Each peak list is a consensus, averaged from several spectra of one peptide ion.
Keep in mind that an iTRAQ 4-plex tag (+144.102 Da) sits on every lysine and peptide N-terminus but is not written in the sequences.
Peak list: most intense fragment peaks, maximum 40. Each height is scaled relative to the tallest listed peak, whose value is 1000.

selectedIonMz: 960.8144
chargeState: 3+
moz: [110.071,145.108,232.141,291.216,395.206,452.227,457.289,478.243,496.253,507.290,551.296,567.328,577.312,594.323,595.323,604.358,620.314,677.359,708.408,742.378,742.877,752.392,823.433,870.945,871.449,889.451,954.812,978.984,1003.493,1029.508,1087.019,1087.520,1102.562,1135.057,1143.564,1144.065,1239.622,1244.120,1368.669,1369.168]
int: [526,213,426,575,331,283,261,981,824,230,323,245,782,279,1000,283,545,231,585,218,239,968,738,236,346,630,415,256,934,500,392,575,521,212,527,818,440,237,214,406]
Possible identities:
1) SYTVLDTSEGSIMLHVNHGTSSEK	high, 99%
Chemical formula: C117[13C]6H198N32[15N]2O43S; Calculated monoisotopic mass: 2879.4215 Da; Matched intensity: 89%; Bond coverage: 17 of 23
Peak labels: immonium H 110.071, whole tag 145.108, b1 232.141, y1 291.216, b2 395.206, b3-H2O 478.243, b3 496.253, y3 507.290, a4 567.328, b4-H2O 577.312, y4 594.323, b4 595.323, y10²⁺ 620.314, y5-H2O 677.359, b5 708.408, y12²⁺ 742.378, y12²⁺ 13C 742.877, y6 752.392, b6 823.433, y15²⁺ 870.945, y7-H2O 871.449, y7 889.451, p-H2O³⁺ 954.812, y17²⁺ 978.984, y8 1003.493, y18²⁺ 1029.508, y19²⁺ 1087.019, y19²⁺ 13C 1087.520, y9 1102.562, b20-H2O²⁺ 1135.057, y20²⁺ 1143.564, b20²⁺ 1144.065, y10 1239.622

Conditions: Sample organism: Plasmodium falciparum. Fragmentation mode: HCD.